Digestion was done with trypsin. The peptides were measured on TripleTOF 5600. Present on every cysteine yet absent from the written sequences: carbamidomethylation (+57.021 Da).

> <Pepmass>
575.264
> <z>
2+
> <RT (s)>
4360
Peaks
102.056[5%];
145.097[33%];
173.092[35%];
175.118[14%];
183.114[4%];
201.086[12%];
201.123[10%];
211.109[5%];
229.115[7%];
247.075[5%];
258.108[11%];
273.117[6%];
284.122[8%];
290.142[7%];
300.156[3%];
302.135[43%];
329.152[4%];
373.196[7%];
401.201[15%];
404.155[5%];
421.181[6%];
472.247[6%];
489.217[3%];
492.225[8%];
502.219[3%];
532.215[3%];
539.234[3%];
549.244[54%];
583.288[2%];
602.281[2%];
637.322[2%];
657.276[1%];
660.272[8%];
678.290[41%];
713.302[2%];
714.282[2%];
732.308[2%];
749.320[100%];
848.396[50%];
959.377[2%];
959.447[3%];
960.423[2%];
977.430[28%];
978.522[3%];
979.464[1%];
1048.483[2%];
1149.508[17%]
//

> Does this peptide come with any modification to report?
No modification to report.

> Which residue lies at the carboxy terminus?
R, that is, arginine.

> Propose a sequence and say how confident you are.
TAEVAEGAMDR (0.99)

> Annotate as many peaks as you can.
immonium E: 102.056
a2: 145.097
b2: 173.092
y1: 175.118
int(AE): 201.086
int(MD): 247.075
int(AEG): 258.108
y2-17: 273.117
b3-18: 284.122
y2: 290.142
int(AEV): 300.156
b3: 302.135
b4: 401.201
y3-17: 404.155
y3: 421.181
b5: 472.247
y9^2+: 489.217
y4: 492.225
y5-17: 532.215
y5: 549.244
y6-18: 660.272
y6: 678.290
y7-17: 732.308
y7: 749.320
y8: 848.396
y9-17: 960.423
y9: 977.430
y10: 1048.483